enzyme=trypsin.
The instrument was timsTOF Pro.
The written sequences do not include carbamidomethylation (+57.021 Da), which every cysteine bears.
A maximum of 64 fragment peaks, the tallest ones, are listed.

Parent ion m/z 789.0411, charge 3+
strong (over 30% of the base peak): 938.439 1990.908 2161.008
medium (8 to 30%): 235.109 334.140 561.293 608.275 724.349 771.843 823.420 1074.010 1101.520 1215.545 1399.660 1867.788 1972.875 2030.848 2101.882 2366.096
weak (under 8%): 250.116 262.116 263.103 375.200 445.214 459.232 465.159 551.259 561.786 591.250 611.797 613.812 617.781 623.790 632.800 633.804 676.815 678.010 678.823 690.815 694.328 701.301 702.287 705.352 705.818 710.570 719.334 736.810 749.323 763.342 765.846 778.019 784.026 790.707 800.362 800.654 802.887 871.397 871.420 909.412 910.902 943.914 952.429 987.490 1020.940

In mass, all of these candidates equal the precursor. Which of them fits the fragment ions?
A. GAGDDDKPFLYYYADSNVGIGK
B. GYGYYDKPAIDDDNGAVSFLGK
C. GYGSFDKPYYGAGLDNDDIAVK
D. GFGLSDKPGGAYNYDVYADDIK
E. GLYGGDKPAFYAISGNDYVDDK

Best fit: D

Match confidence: 99%
Peak assignments:
561.293	y(5)
724.349	y(6)
823.420	y(7)
938.439	y(8)
1101.520	y(9)
551.259	y(9) 2+
1215.545	y(10)
608.275	y(10) 2+
952.429	y(17) 2+
2161.008	y(20)
262.116	b(3)
375.200	b(4)
705.352	b(7)
987.490	b(11)
632.800	b(13) 2+
771.843	b(15) 2+
1990.908	b(19)
943.914	y(17)-NH3 2+
623.790	b(13)-H2O 2+
705.818	b(14)-NH3 2+
763.342	b(15)-NH3 2+
1972.875	b(19)-H2O
235.109	int(AY)
465.159	int(YADD)
Looks chimeric with: DFAYSYNEPMHNDYFWHK [z=3] - b(2) 263.103, b(3) 334.140, y(14) 1867.788, y(15) 2030.848, y(16) 2101.882